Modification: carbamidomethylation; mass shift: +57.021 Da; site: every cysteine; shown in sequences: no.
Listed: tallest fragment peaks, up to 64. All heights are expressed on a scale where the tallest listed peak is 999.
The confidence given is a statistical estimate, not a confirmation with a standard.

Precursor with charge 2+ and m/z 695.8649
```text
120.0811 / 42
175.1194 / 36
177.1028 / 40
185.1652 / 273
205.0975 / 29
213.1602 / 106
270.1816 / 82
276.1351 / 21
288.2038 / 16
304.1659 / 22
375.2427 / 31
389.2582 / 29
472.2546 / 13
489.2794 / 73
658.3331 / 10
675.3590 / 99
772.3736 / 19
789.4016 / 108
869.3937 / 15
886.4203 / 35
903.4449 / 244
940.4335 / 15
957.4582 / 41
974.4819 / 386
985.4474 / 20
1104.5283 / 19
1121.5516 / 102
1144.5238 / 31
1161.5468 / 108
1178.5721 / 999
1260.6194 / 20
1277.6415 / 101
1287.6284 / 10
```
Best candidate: IVGFANNWNSLR
Confidence: 0.99
Competing matches: none in contention
Modifications: none
Molecular formula: C63H95N19O17
Calculated mass: 1389.7153 Da
Bond coverage: 10 of 11
Organism: Trichoplusia ni
Measured neutral mass: 1389.715 Da
Peaks accounted for: 1178.57: y10; 974.48: y8; 185.17: a2; 903.44: y7; 1161.55: y10-NH3; 789.40: y6; 213.16: b2; 1121.55: y9; 1277.64: y11; 675.36: y5; 270.18: b3; 489.28: y4; 120.08: imm. F; 957.46: y8-NH3; 177.10: int(GF-CO); 175.12: y1; 886.42: y7-NH3; 205.10: int(GF); 304.17: int(VGF); 276.14: int(GFA); 1260.62: y11-NH3; 772.37: y6-NH3; 1104.53: y9-NH3; 288.20: y2; 472.25: y4-NH3; 658.33: y5-NH3

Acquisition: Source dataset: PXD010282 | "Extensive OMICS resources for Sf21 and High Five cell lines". Species listed for the study: Spodoptera frugiperda and Trichoplusia ni. Conditions of this sample: strain: High Five; material: cells; extract: tryptic peptides, high pH reversed-phase prefractionated; method: MaxQuant Andromeda peak list, HCD FTMS. Protein cleavage by trypsin. Fragment peaks have been charge-reduced to 1+ wherever their charge could be determined.